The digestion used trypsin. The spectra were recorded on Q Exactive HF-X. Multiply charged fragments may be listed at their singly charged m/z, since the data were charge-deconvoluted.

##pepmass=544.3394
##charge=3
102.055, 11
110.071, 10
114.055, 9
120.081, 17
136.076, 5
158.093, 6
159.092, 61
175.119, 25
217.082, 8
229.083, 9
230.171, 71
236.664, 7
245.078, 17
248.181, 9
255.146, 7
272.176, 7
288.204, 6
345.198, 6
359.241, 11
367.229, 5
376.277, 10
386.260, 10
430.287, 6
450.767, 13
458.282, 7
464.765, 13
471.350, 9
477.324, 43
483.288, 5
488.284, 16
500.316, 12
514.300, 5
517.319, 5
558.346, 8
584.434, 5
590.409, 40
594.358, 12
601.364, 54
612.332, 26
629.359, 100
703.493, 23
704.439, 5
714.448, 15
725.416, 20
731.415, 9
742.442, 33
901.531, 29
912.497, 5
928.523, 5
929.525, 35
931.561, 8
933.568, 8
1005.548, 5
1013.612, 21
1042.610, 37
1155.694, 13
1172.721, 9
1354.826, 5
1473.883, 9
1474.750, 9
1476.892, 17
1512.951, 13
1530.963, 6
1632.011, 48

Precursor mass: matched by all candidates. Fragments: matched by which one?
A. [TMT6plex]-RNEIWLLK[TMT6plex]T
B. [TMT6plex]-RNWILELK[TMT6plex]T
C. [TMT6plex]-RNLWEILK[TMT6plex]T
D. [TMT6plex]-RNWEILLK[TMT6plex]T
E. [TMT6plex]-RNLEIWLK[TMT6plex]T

Choice A ([TMT6plex]-RNEIWLLK[TMT6plex]T).

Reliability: near certain, 99%
Marked peaks:
mz,ion
102.055,y1-H2O+
159.092,immonium W
230.171,intact tag
464.765,b5++
471.350,int LK[TMT6plex]
477.324,y2+
483.288,b2-NH3+
500.316,b2+
584.434,int LLK[TMT6plex]
590.409,y3+
601.364,a3+
612.332,b3-NH3+
629.359,b3+
703.493,y4+
714.448,a4+
725.416,b4-NH3+
742.442,b4+
928.523,b5+